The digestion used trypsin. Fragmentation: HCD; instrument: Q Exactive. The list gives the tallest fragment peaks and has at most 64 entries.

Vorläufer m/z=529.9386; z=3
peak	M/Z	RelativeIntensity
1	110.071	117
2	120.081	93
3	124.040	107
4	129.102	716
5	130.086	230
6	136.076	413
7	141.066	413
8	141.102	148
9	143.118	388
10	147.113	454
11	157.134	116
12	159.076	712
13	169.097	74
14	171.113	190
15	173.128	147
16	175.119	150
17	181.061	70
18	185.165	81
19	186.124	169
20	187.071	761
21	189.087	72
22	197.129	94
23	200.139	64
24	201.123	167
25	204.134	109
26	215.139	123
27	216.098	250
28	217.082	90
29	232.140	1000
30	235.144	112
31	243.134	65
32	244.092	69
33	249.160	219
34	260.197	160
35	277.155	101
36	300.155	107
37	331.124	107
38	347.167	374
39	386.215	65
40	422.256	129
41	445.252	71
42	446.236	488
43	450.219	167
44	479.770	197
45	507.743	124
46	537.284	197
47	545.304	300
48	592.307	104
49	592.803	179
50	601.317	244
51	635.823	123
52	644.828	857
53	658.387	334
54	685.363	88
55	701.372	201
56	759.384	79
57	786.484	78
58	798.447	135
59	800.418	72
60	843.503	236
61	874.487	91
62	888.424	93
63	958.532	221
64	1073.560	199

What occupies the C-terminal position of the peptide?
Arginine, symbol R.

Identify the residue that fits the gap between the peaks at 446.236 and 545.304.
Between the peaks lies a gap of 99.068, matching valine (V), for which the residue mass is 99.068.

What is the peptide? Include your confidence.
GEISQDN[Deamidated]GKLVVN[Deamidated]GR - firm, 99%

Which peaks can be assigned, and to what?
175.119	y1
232.140	y2
347.167	y3
446.236	y4
545.304	y5
658.387	y6
786.484	y7
843.503	y8
422.256	y8 2+
958.532	y9
479.770	y9 2+
1073.560	y10
537.284	y10 2+
601.317	y11 2+
644.828	y12 2+
701.372	y13 2+
187.071	b2
300.155	b3
592.307	y11-H2O 2+
592.803	y11-NH3 2+
635.823	y12-H2O 2+
159.076	a2
173.128	internal IS-CO
186.124	internal GK
201.123	internal IS
215.139	internal EI-CO
216.098	internal SQ
243.134	internal EI
244.092	internal QD
331.124	internal SQD

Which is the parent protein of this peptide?
Glyceraldehyde-3-phosphate dehydrogenase (Cthe_0137, A3DBP9, Acetivibrio thermocellus), residues 57 to 71.

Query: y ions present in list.
y1, y2, y3, y4, y5, y6, y7, y8, y9, y10, y11, y12 and y13.